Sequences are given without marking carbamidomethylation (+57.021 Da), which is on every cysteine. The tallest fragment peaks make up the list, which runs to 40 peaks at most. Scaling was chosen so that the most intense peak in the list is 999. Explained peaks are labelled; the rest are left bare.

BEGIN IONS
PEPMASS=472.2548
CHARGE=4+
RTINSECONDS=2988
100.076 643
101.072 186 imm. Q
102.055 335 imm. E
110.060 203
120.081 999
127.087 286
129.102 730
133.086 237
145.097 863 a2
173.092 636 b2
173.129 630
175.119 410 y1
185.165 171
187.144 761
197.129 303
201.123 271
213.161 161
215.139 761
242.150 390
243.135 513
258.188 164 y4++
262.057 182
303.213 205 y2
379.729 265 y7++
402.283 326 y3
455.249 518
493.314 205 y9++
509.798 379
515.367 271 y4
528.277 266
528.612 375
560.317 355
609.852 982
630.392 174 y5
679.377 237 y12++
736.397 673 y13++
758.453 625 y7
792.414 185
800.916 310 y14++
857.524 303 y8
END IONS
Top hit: ATLENDEQKVGADIVKR
Posterior probability: 99%
Mods: none
Chemical formula: C79H136N24O29
Precursor error: -0.2 ppm
Matched intensity: 38%
Backbone bonds with an ion: 12 of 16

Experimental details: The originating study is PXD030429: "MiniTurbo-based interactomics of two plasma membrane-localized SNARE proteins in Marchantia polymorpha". The biological source of the sample is Marchantia polymorpha. The study sets up miniTurbo-based proximity biotin labelling in the liverwort Marchantia polymorpha, using the plasma membrane SNARE proteins MpSYP12A and MpSYP13B as baits. Streptavidin pulldowns are compared with a Myc co-immunoprecipitation approach to identify candidate interactors of each SNARE. Protease used: trypsin. Instrument used: Q Exactive. Fragmentation used: HCD.